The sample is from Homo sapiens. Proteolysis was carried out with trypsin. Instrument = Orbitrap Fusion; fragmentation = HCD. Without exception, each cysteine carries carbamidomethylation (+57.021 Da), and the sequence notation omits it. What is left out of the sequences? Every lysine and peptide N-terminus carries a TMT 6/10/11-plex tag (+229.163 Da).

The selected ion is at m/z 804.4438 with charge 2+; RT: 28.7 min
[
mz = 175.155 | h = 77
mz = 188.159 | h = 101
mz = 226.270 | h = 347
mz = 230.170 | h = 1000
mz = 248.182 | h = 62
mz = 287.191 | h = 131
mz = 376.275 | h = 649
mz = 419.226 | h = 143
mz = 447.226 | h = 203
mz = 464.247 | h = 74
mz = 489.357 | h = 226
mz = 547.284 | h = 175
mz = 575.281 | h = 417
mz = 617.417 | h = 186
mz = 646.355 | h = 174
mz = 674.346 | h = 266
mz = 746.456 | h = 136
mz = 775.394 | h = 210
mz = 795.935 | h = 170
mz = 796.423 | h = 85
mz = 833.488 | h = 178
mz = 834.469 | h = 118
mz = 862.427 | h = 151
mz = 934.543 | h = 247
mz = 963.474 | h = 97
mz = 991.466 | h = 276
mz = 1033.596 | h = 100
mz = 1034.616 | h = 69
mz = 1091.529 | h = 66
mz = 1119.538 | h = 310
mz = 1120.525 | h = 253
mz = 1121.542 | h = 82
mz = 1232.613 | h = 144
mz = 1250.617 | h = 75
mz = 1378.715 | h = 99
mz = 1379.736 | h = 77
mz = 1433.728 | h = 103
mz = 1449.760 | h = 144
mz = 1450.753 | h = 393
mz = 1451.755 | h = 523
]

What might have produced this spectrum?
GCQVTSEQIK
Match probability: 0.99
Next best: nothing close

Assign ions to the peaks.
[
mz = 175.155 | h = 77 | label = ?
mz = 188.159 | h = 101 | label = ?
mz = 226.270 | h = 347 | label = ?
mz = 230.170 | h = 1000 | label = tag ion
mz = 248.182 | h = 62 | label = ?
mz = 287.191 | h = 131 | label = b1
mz = 376.275 | h = 649 | label = y1
mz = 419.226 | h = 143 | label = a2
mz = 447.226 | h = 203 | label = b2
mz = 464.247 | h = 74 | label = ?
mz = 489.357 | h = 226 | label = y2
mz = 547.284 | h = 175 | label = a3
mz = 575.281 | h = 417 | label = b3
mz = 617.417 | h = 186 | label = y3
mz = 646.355 | h = 174 | label = a4
mz = 674.346 | h = 266 | label = b4
mz = 746.456 | h = 136 | label = y4
mz = 775.394 | h = 210 | label = b5
mz = 795.935 | h = 170 | label = parent-17^2
mz = 796.423 | h = 85 | label = ?
mz = 833.488 | h = 178 | label = y5
mz = 834.469 | h = 118 | label = ?
mz = 862.427 | h = 151 | label = b6
mz = 934.543 | h = 247 | label = y6
mz = 963.474 | h = 97 | label = a7
mz = 991.466 | h = 276 | label = b7
mz = 1033.596 | h = 100 | label = y7
mz = 1034.616 | h = 69 | label = ?
mz = 1091.529 | h = 66 | label = a8
mz = 1119.538 | h = 310 | label = b8
mz = 1120.525 | h = 253 | label = ?
mz = 1121.542 | h = 82 | label = ?
mz = 1232.613 | h = 144 | label = b9
mz = 1250.617 | h = 75 | label = ?
mz = 1378.715 | h = 99 | label = ?
mz = 1379.736 | h = 77 | label = ?
mz = 1433.728 | h = 103 | label = ?
mz = 1449.760 | h = 144 | label = ?
mz = 1450.753 | h = 393 | label = ?
mz = 1451.755 | h = 523 | label = ?
]

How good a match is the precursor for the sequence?
Referenced to the computed m/z of 804.4450, the error is -1.5 ppm.